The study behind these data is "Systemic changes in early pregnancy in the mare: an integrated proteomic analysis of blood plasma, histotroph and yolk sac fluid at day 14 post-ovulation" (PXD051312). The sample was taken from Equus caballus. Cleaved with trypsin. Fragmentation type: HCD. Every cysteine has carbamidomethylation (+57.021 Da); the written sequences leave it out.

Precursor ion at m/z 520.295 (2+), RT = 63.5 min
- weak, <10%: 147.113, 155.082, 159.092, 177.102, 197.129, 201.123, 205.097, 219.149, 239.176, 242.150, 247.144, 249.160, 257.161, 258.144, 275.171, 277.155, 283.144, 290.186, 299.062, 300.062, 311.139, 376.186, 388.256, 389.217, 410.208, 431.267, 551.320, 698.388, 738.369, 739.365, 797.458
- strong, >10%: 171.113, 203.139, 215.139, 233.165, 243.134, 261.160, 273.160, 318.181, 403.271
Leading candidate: LEVFYIQK - almost certain
Elemental formula: C51H78N10O13
Monoisotopic mass: 1038.5750 Da
Bonds covered: 6 of 7
Source protein: Beta-hexosaminidase (HEXB, F6VE62)
Fragment annotation: 147.113 is y1 | 215.139 is a2 | 243.134 is b2 | 257.161 is y2-18 | 258.144 is y2-17 | 275.171 is y2 | 388.256 is y3 | 551.320 is y4 | 698.388 is y5 | 797.458 is y6